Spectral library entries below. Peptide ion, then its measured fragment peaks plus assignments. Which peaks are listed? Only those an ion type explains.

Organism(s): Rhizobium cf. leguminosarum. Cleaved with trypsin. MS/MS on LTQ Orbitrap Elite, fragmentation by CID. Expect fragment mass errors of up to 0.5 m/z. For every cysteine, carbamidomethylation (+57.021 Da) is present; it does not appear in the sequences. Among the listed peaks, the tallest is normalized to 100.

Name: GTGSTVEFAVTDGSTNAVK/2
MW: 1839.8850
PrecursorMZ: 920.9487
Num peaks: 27
614.16 15 b7-H2O
619.33 8 y6
676.34 31 y7
761.27 21 b8-H2O
779.24 8 b8
791.35 25 y8
792.32 11 y8 iso1
832.35 23 b9-H2O
833.36 13 b9-H2O iso1
850.31 10 b9
892.43 100 y9
893.36 32 y9 iso1
931.42 22 b10-H2O
949.35 17 b10
991.47 56 y10
992.48 28 y10 iso1
1032.52 11 b11-H2O
1050.39 9 b11
1062.53 51 y11
1063.53 31 y11 iso1
1165.49 17 b12
1209.61 47 y12
1210.63 22 y12 iso1
1338.71 57 y13
1339.72 33 y13 iso1
1437.73 13 y14
1438.72 9 y14 iso1
Certainty: 0.99

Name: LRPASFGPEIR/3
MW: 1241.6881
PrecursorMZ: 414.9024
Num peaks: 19
257.43 36 y4++
285.93 33 y5++
288.01 4 y2
327.51 10 b6-H2O++
336.46 21 b6++
356.08 10 b7-H2O++
359.57 18 y6++
365.08 100 b7++
487.09 5 y9++
507.20 3 b5-H2O
514.17 54 y4
515.10 9 y4 iso1
525.18 11 b5
526.19 4 b5 iso1
571.20 25 y5
572.18 4 y5 iso1
672.33 15 b6
673.28 5 b6 iso1
729.27 8 b7
Certainty: 0.99

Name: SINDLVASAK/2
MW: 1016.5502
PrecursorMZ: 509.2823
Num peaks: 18
172.91 30 a2
200.84 20 b2
217.99 3 y2
304.99 10 y3
376.02 17 y4
430.03 3 b4
475.09 15 y5
500.10 27 precursor-H2O++
525.05 4 b5-H2O
543.10 6 b5
588.22 8 y6
624.13 4 b6-H2O
642.15 5 b6
695.25 4 b7-H2O
703.20 10 y7
713.14 5 b7
817.29 100 y8
818.21 13 y8 iso1
Certainty: 0.99